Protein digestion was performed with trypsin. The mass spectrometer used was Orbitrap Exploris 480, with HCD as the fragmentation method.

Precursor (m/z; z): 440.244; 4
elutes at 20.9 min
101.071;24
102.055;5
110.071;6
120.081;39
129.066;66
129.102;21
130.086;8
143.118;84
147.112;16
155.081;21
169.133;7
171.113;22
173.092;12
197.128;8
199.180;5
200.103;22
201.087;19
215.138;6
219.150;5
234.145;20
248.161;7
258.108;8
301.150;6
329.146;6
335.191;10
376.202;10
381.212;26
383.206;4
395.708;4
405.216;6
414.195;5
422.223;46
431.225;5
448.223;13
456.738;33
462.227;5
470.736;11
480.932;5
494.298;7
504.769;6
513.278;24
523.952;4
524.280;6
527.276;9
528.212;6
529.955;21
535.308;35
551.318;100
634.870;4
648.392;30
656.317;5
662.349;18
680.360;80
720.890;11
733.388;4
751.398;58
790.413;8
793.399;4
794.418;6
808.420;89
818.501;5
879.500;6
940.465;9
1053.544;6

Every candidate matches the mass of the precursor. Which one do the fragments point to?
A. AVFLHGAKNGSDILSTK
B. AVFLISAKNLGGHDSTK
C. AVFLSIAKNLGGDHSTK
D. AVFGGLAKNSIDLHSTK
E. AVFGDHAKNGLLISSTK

Option E, AVFGDHAKNGLLISSTK. The counts of b and y ions that match are 8 for A, 8 for B, 8 for C, 9 for D and 14 for E.

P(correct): 99%
Fragment ions:
imm(H): 110.071
imm(F): 120.081
y1-H2O: 129.102
y1-NH3: 130.086
a2: 143.118
y1: 147.112
b2: 171.113
y2: 248.161
y3: 335.191
y4: 422.223
b9-NH3^2+: 462.227
b9^2+: 470.736
y14^3+: 480.932
y15^3+: 529.955
y5: 535.308
y12^2+: 634.870
y6: 648.392
y14^2+: 720.890
y8: 818.501
b9: 940.465
Another precursor seems to contribute: AGAEGLFSK [z=2] - b2 129.066, b3 200.103, y2 234.145, b4 329.146, y3 381.212, y4 494.298, y5 551.318, y6 680.360, y7 751.398, y8 808.420